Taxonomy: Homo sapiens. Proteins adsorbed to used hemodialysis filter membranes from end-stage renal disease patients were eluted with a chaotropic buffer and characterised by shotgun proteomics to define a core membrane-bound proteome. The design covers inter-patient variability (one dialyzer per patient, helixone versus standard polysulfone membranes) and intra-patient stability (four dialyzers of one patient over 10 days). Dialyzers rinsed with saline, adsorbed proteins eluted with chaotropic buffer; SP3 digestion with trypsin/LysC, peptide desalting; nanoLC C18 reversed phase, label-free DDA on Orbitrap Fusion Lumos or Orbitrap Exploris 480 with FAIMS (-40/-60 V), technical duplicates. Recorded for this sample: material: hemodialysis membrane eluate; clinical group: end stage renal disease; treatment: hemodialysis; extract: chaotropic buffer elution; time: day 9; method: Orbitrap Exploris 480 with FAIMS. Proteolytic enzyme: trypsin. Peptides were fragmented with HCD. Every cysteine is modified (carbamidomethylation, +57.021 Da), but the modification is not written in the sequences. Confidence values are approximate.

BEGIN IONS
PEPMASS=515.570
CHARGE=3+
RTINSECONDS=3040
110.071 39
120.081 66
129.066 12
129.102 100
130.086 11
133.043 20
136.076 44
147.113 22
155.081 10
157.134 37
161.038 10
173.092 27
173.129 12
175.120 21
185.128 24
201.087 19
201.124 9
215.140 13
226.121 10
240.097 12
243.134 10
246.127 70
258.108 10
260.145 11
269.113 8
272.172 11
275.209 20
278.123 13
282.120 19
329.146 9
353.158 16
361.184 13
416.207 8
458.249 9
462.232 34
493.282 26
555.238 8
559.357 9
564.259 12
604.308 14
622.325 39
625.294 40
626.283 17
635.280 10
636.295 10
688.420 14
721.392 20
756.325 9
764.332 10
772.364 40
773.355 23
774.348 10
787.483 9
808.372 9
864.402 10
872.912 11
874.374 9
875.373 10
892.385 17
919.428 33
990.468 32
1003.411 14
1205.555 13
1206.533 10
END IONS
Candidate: CISGHAFFYTGER
Reliability: 99%
Close rivals: none found
PTMs: only the fixed ones
Share of listed intensity explained: 47%
Bonds covered: 9 of 12
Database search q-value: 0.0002
Protein: Meprin A subunit alpha (MEP1A, Q16819)
Neutral mass: 1543.688 Da
Peak assignments: a2 (246.127), immonium F (120.081), immonium Y (136.076), y6 (772.364), y5 (625.294), immonium H (110.071), y4 (462.232), y7 (919.428), y8 (990.468), b7 (773.355), y1 (175.120), a1 (133.043), internal-SGH (282.120), b6 (626.283), internal-SGHA (353.158), y3 (361.184), b5++ (278.123), y9++ (564.259), internal-IS-CO (173.129), y11++ (636.295), internal-IS (201.124), b5 (555.238), b5-H2O++ (269.113)